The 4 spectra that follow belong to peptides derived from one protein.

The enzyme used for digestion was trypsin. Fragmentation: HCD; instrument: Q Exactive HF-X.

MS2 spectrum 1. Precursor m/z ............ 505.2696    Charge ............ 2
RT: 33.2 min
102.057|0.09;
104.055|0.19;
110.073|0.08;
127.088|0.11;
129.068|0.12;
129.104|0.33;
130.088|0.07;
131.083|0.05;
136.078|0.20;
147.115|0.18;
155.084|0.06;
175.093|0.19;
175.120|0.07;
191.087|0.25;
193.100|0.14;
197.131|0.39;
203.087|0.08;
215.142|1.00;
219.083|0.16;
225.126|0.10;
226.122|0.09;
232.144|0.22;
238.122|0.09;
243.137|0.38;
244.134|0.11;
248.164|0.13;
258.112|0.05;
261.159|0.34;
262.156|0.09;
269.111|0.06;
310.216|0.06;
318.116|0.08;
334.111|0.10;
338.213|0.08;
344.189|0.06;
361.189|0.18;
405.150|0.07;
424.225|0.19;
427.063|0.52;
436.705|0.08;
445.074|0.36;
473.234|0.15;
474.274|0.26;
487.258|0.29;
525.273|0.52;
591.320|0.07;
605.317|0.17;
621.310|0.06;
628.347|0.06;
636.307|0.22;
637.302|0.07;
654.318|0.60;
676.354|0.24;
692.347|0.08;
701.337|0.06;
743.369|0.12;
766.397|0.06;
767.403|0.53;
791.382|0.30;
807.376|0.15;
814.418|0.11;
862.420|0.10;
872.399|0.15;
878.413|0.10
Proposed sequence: EIIETYNK
Certainty: almost certain
Close rivals: none found
Explained peaks:
ion	m/z
a1	102.057
y1-H2O	129.104
y1-NH3	130.088
immonium Y	136.078
y1	147.115
a2	215.142
b2-H2O	225.126
b2	243.137
y2-NH3	244.134
y2	261.159
b3-H2O	338.213
internal-IET	344.189
y3	424.225
y4	525.273
y5-H2O	636.307
y5	654.318
y6	767.403
Likely interfering peptide: M(ox)ADAMIEGR (2+), giving y1 175.120, b2 219.083, y2 232.144, b3 334.111, y3 361.189, b4 405.150, y4 474.274, y5 605.317, y6 676.354, y7 791.382, y8 862.420

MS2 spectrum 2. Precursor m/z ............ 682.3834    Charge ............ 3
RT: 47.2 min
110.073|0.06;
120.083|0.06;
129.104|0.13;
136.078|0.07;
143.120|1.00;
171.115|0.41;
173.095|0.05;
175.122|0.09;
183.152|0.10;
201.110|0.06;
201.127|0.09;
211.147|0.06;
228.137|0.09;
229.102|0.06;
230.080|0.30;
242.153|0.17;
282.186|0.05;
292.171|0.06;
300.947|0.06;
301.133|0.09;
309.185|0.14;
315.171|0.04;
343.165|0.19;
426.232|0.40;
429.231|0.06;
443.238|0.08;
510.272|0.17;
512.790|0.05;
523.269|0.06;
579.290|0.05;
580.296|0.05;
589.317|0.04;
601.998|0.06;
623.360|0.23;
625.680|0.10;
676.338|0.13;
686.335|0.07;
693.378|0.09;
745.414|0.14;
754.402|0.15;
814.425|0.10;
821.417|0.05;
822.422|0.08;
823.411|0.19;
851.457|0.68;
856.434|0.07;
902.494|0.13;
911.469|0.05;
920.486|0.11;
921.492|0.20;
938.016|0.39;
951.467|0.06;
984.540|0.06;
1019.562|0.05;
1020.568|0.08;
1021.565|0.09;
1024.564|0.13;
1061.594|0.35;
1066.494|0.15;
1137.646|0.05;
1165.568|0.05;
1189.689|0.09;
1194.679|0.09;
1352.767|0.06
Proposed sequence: GIATNVHYKPLPMLTAYR
Certainty: almost certain
Close rivals: none found
Explained peaks:
ion	m/z
immonium H	110.073
immonium Y	136.078
a2	143.120
b2	171.115
internal-AT	173.095
y1	175.122
internal-PL-CO	183.152
internal-PM-CO	201.110
internal-PL	211.147
internal-PM	229.102
b3	242.153
internal-YK	292.171
internal-HY	301.133
internal-TNV	315.171
y7(2+)	426.232
internal-HYK	429.231
internal-PMLT	443.238
y4	510.272
y15(3+)	601.998
y5	623.360
y16(3+)	625.680
b7	693.378
y12(2+)	745.414
y6	754.402
y7	851.457
y15(2+)	902.494
y16(2+)	938.016
b9	984.540
y9	1061.594
y10	1189.689
b11	1194.679
y11	1352.767
Likely interfering peptide: LSVDQFSDGEIR (2+), giving b2 201.127, y6 676.338, y7 823.411, y8 951.467, y9 1066.494, y10 1165.568

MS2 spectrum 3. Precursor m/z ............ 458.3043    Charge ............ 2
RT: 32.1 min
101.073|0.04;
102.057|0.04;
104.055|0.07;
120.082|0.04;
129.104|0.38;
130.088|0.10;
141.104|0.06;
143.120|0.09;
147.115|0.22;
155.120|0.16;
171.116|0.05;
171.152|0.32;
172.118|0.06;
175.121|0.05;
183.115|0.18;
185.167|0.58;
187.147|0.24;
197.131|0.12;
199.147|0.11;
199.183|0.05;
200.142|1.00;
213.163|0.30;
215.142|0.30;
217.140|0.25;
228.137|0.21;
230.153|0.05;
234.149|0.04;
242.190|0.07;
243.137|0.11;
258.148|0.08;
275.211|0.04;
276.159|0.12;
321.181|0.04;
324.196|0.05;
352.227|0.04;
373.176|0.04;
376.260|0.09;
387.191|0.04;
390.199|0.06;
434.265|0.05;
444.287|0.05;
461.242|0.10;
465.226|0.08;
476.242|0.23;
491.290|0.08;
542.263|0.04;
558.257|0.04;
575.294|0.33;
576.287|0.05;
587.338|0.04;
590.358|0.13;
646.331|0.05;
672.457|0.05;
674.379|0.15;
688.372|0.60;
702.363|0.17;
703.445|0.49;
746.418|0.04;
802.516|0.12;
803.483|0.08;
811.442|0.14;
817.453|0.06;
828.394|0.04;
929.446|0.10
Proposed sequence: IVLVDTKK
Certainty: almost certain
Close rivals: none found
Explained peaks:
ion	m/z
y1-H2O	129.104
y1-NH3	130.088
y1	147.115
a2	185.167
b2	213.163
y2	275.211
y6(2+)	352.227
y3	376.260
y4	491.290
y5	590.358
y6	703.445
y7	802.516

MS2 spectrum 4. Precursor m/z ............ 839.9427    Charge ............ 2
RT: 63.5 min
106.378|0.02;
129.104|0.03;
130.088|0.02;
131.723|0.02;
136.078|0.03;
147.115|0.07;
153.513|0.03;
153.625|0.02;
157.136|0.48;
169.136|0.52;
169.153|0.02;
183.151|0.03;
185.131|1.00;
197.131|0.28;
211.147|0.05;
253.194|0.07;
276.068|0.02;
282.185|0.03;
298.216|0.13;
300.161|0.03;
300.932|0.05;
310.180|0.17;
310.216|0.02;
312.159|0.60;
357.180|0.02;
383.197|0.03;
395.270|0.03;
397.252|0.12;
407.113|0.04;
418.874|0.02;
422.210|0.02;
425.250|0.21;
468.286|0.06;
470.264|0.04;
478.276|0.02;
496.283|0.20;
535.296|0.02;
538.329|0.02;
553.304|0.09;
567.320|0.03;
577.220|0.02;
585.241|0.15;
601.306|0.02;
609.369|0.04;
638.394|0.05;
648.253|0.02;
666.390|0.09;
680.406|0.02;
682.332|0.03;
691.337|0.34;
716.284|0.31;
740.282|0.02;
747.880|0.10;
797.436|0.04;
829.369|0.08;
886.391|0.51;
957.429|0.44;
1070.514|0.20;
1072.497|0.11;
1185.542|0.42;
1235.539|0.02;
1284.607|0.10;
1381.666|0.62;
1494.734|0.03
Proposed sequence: AIIPVDLAGIMC(cam)DYK
Certainty: almost certain
Close rivals: none found
Explained peaks:
ion	m/z
y1-H2O	129.104
y1-NH3	130.088
immonium Y	136.078
y1	147.115
a2	157.136
internal-PV-CO	169.136
internal-IP-CO	183.151
b2	185.131
internal-PV	197.131
internal-IP	211.147
internal-C(cam)D	276.068
b3	298.216
internal-DLA	300.161
y2	310.180
internal-IPV	310.216
internal-PVD	312.159
internal-DLAG	357.180
b4	395.270
internal-MC(cam)D	407.113
internal-PVDLA	496.283
internal-PVDLAG	553.304
y4	585.241
b6	609.369
y12-H2O(2+)	682.332
y12(2+)	691.337
y5	716.284
y13(2+)	747.880
y6	829.369
y7	886.391
y8	957.429
y9	1070.514
y10	1185.542
y11	1284.607
y12	1381.666

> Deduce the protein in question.
Capsular biosynthesis protein (CKN69_01935, A0A7Z8G6P2, Carnobacterium divergens).

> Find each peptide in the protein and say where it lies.
IVLVDTKK (95-102), AIIPVDLAGIMCDYK (122-136), EIIETYNK (281-288), GIATNVHYKPLPMLTAYR (335-352).

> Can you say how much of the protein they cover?
That is 49 of 397 residues, so 12%.